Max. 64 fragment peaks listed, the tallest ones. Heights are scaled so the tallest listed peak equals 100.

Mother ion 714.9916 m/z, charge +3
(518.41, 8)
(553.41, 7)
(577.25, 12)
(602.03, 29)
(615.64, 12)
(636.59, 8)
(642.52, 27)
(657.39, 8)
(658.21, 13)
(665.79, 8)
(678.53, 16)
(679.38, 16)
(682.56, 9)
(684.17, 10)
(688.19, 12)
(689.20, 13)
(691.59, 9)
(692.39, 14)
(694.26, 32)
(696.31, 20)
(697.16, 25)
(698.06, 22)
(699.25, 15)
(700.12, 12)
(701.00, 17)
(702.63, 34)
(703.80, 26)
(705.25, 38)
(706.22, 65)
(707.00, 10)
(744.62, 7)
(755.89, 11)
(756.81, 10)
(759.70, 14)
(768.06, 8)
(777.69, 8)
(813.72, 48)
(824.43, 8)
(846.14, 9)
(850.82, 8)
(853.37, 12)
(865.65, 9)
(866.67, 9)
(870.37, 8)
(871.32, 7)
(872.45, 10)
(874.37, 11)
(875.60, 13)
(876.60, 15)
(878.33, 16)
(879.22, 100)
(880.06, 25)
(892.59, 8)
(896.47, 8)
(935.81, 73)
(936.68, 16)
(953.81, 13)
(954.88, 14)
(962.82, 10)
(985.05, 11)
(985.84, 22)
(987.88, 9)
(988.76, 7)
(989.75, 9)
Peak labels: y7 at 853.37 | y10++ at 642.52 | y11++ at 706.22 | y12++ at 755.89 | y13++ at 813.72 | y14++ at 879.22 | y15++ at 935.81 | y16++ at 985.05 | b5 at 518.41 | b13++ at 768.06
Candidate sequences:
1. SSVLMDVKPW[Dioxidation]DDETDM[Oxidation]VK 80%
Measured neutral mass: 2141.953 Da

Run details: organism=Selaginella moellendorffii. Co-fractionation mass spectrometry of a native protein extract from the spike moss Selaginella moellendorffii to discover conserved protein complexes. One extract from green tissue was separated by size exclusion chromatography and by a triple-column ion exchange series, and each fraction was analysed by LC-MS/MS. Recorded for this sample: run type: fraction series; material: green tissue; extract: native protein extract, size exclusion chromatography; fraction: SEC fraction 04. Cleavage enzyme: trypsin. Data acquired on Orbitrap Fusion Lumos. Fragment m/z values are accurate only to about 0.5.